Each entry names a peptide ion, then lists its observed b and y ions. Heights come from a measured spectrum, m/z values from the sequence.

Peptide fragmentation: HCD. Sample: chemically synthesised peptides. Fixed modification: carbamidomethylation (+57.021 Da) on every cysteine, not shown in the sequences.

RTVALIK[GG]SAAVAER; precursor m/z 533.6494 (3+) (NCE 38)
175.1190 19 y1
258.1561 1 b2
273.1557 1 y5^2
304.1616 3 y2
357.2245 5 b3
375.1987 14 y3
428.2616 26 b4
448.7874 2 b7^2
473.2592 3 y8^2
474.2671 21 y4
541.3456 69 b5
545.3042 43 y5
616.3413 44 y6
654.4297 54 b6
703.3734 100 y7
896.5676 2 b7
945.5112 20 y8
1058.5953 2 y9

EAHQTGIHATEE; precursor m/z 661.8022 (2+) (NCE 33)
148.0604 6 y1
201.0870 1 b2
277.1030 8 y2
338.1459 45 b3
378.1507 10 y3
429.2036 8 y8^2
437.7119 100 b8^2
449.1878 5 y4
466.2045 36 b4
473.2305 43 b9^2
523.7543 29 b10^2
561.7623 14 y10^2
567.2521 15 b5
586.2467 25 y5
588.2756 20 b11^2
597.2809 6 y11^2
624.2736 37 b6
699.3308 2 y6
737.3577 62 b7
756.3522 6 y7
857.4000 15 y8
874.4166 20 b8
945.4537 7 b9
985.4585 5 y9
1046.5013 2 b10
1122.5175 3 y10

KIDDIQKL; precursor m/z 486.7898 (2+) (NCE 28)
132.1019 23 y1
242.1863 16 b2
260.1969 100 y2
357.2133 23 b3
388.2554 16 y3
421.2425 10 b7^2
472.2402 35 b4
501.3395 23 y4
585.3243 52 b5
616.3665 19 y5
713.3828 90 b6
731.3934 87 y6
841.4778 19 b7
844.4775 55 y7

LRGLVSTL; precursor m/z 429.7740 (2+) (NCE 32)
132.1019 95 y1
233.1496 50 y2
270.1924 12 b2
313.7029 5 b6^2
320.1816 2 y3
327.2139 8 b3
440.2980 60 b4
539.3664 100 b5
626.3984 61 b6
727.4461 54 b7
745.4567 5 y7

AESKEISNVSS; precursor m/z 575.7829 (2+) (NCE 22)
106.0499 6 y1
193.0819 93 y2
201.0870 21 b2
288.1190 2 b3
292.1503 9 y3
416.2140 3 b4
430.2114 24 b8^2
475.7431 2 y9^2
479.7456 65 b9^2
493.2253 17 y5
523.2617 86 b10^2
545.2566 5 b5
606.3093 3 y6
658.3406 33 b6
745.3727 9 b7
859.4156 68 b8
950.4789 21 y9
958.4840 100 b9
1045.5160 6 b10

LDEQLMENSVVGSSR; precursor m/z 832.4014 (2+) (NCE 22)
229.1183 5 b2
262.1510 15 y2
349.1830 15 y3
358.1609 10 b3
406.2045 95 y4
486.2195 40 b4
505.2729 55 y5
599.3035 55 b5
604.3413 15 y6
653.8246 10 y12^2
691.3734 25 y7
718.3459 20 y13^2
730.3440 30 b6
805.4163 50 y8
859.3866 20 b7
934.4589 80 y9
973.4295 10 b8
1060.4615 10 b9
1065.4994 100 y10
1159.5299 15 b10
1178.5834 35 y11
1258.5984 25 b11